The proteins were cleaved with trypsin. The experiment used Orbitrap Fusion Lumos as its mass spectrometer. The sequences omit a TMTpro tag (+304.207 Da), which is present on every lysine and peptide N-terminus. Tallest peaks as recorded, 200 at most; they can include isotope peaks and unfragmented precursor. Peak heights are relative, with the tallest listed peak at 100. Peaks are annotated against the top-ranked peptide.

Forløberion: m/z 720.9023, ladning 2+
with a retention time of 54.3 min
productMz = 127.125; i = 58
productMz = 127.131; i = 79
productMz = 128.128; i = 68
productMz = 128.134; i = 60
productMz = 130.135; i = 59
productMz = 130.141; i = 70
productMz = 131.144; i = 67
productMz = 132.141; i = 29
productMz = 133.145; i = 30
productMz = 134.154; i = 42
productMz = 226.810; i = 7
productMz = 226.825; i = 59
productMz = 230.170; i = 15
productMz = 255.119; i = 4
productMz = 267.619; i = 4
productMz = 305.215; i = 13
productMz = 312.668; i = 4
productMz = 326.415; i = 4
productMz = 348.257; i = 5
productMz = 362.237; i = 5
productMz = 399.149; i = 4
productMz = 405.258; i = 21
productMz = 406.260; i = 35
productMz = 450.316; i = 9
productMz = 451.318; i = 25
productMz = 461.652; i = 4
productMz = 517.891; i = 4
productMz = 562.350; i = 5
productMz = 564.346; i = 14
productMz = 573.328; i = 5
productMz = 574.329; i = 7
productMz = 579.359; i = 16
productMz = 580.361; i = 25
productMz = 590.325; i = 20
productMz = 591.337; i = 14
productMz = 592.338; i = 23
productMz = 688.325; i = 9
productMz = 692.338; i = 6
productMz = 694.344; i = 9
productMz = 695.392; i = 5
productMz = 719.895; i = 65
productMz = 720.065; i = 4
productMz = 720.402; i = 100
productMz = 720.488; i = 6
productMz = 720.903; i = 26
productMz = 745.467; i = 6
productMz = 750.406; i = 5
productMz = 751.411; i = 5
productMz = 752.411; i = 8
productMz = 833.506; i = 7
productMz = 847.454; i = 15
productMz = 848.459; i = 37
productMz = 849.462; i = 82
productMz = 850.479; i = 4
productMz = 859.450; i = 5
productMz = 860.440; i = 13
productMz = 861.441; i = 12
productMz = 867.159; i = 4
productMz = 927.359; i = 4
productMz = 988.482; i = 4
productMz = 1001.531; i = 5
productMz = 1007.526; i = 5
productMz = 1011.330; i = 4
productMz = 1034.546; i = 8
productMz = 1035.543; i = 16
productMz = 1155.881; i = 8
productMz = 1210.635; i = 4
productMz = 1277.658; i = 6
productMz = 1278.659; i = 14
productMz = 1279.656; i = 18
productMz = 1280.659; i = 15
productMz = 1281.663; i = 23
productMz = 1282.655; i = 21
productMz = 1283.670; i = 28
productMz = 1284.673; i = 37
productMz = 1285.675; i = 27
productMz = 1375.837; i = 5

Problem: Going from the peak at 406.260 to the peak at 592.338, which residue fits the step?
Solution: A residue mass of 186.079, that of tryptophan (W), matches the observed gap of 186.078.

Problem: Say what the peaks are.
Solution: 451.318 (y1 +K); 580.361 (y2 +E); 695.392 (y3 +D); 752.411 (y4 +G); 849.462 (y5 +P); 1035.543 (y6 +W); 406.260 (b1 +T); 592.338 (b2 +W); 562.350 (y2-H2O); 574.329 (b2-H2O); 564.346 (a2); 720.903 (precursor++); 399.149 (int. PGDE); 305.215 (intact tag); 127.125 (tag reporter); 127.131 (tag reporter); 128.128 (tag reporter); 128.134 (tag reporter); 130.135 (tag reporter); 130.141 (tag reporter); 131.144 (tag reporter); 132.141 (tag reporter); 133.145 (tag reporter); 134.154 (tag reporter)

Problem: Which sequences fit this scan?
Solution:
  TWPGDEK, probability 0.99